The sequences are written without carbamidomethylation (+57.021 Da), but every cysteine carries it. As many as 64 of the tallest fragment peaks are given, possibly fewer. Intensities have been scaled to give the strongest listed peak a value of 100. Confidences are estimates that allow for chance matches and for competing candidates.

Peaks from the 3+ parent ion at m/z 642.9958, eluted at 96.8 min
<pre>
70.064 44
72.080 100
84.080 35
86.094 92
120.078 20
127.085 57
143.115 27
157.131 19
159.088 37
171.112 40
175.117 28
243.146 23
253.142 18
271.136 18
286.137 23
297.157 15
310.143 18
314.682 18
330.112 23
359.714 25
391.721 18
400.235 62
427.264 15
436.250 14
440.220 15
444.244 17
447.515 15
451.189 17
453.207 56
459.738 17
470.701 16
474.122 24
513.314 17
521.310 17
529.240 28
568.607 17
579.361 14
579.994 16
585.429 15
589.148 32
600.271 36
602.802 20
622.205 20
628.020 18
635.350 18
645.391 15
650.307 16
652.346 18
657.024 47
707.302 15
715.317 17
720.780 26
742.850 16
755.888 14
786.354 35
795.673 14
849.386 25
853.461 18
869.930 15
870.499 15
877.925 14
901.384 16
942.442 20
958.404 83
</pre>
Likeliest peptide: LGATTIAK[Carbamyl]AVGDWFYDR (confidence 90%)
Modifications: carbamylation on K8
Chemical formula: C88H131N23O26
Calculated mass: 1925.9636 Da
Mass error: +1.0 ppm
Bonds covered: 11 of 16
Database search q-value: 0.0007
From protein: Pectin acetylesterase (L484_021346, W9SIN9)
Residues: 342-358
Observed mass: 1925.966 Da
What each peak is: 175.117 is y1 | 453.207 is y3 | 600.271 is y4 | 786.354 is y5 | 901.384 is y6 | 451.189 is y6(2+) | 958.404 is y7 | 529.240 is y8(2+) | 650.307 is y10(2+) | 171.112 is b2 | 444.244 is b5 | 400.235 is b8(2+) | 870.499 is b9 | 470.701 is y7-18(2+) | 869.930 is y15-18(2+) | 391.721 is b8-17(2+) | 243.146 is internal AK[Carbamyl] | 427.264 is internal IAK[Carbamyl]A | 72.080 is immonium V | 86.094 is immonium L/I | 120.078 is immonium F

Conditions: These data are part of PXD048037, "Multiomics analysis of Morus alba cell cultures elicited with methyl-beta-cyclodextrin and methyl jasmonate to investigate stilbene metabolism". The sample material stems from Morus alba. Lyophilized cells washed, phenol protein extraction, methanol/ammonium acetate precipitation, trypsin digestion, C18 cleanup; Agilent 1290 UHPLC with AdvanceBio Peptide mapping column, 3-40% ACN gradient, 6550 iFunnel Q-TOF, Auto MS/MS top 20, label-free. The sample: material: suspension culture cells; extract: total protein, phenol extraction, tryptic digest. enzyme=trypsin. Fragment spectra were generated by CID and measured on 6550 iFunnel Q-TOF LC/MS.